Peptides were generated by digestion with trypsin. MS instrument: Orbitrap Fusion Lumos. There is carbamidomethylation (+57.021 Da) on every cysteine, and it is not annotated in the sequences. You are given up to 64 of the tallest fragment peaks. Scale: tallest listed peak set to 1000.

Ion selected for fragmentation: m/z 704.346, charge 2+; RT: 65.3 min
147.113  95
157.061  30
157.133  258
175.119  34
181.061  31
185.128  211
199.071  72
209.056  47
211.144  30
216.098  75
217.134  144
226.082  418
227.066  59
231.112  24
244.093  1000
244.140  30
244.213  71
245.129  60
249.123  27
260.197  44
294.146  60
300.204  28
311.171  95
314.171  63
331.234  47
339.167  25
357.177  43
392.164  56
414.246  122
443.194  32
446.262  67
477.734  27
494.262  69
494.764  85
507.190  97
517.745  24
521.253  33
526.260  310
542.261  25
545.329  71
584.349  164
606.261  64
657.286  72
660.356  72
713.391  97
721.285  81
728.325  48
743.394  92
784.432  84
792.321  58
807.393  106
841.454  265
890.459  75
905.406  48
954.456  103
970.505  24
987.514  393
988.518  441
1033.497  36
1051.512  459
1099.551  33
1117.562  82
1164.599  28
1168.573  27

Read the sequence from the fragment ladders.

In neutral form, the 2+ precursor at m/z 704.346 has a mass of 1406.677 Da.

y ladder from the C-terminus, baseline water + proton = 19.018:
y1 147.113: +128.095 = K
y2 260.197: +113.084 = L/I
y3 331.234: +71.037 = A
y4 446.262: +115.028 = D
y5 545.329: +99.067 = V
y6 660.356: +115.027 = D
y7 807.393: +147.037 = M(+15.99)
y8 954.456: +147.063 = F
y9 1051.512: +97.056 = P
y10 1164.599: +113.087 = L/I
From: last y ion; to: whole peptide (MH+); difference: 243.09 = a mass that would fit D + Q, or E + N, or G + W

b series from the N-terminal end, starting value H+ (1.007):
b2 244.093: +243.086 = a mass that would fit D + Q, or E + N, or G + W
b3 357.177: +113.084 = L/I

Partial sequence: <243.086>LPFM[Oxidation]DVDALK. L = Leu or Ile.

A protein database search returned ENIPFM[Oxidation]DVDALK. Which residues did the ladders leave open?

243.086: EN, 243.086 by calculation
Its calculated mass is 1406.675 Da, and the precursor gives 1406.677.

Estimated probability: 0.99
Peak assignments: 147.113 (y1), 157.133 (int(AL-CO)), 185.128 (int(AL)), 211.144 (int(IP)), 216.098 (a2), 217.134 (int(PF-CO)), 226.082 (b2-H2O), 227.066 (b2-NH3), 244.093 (b2), 245.129 (int(PF)), 260.197 (y2), 331.234 (y3), 339.167 (b3-H2O), 357.177 (b3), 392.164 (int(PFM[Oxidation])), 446.262 (y4), 477.734 (y8²⁺), 494.262 (y9-CH4SO²⁺), 494.764 (y9-CH4SO²⁺+i), 507.190 (int(PFM[Oxidation]D)), 517.745 (y9-NH3²⁺), 526.260 (y9²⁺), 545.329 (y5), 606.261 (int(PFM[Oxidation]DV)), 660.356 (y6), 721.285 (int(PFM[Oxidation]DVD)), 743.394 (y7-CH4SO), 807.393 (y7), 890.459 (y8-CH4SO), 954.456 (y8), 987.514 (y9-CH4SO), 988.518 (y9-CH4SO+i), 1033.497 (y9-H2O), 1051.512 (y9), 1164.599 (y10)